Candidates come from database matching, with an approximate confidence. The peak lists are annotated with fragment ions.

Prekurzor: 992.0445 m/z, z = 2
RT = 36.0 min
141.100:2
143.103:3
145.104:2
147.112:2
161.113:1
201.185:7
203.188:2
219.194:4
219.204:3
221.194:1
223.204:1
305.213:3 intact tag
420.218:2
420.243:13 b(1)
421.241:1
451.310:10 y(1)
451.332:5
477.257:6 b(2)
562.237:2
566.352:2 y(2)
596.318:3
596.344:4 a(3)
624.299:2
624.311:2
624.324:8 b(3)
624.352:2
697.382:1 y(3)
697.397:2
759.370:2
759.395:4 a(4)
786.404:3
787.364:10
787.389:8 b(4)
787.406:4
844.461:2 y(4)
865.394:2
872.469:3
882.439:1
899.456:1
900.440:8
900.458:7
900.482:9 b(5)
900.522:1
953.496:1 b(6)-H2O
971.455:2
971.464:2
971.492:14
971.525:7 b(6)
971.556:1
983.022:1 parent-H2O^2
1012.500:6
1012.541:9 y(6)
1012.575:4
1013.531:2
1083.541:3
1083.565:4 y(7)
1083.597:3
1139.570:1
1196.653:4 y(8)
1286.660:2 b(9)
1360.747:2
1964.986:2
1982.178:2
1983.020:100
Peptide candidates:
#1 (itraq8)-DGFYIAPAFMDK(itraq8) [firm]
Modifications: an iTRAQ 8-plex tag on the N-terminus and an iTRAQ 8-plex tag on K12 | Chemical formula: C79[13C]14H139N19[15N]2O24S | Share of listed intensity explained: 30% | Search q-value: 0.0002 | Precursor neutral mass: 1982.074 Da

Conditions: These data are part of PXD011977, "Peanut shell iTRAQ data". Species of origin: Arachis hypogaea. Sample conditions: run type: fraction series; material: shell; extract: high-pH reversed-phase peptide fraction; itraq channels: mixed treatment conditions. The digest was prepared with trypsin. The experiment used TripleTOF 5600 as its mass spectrometer.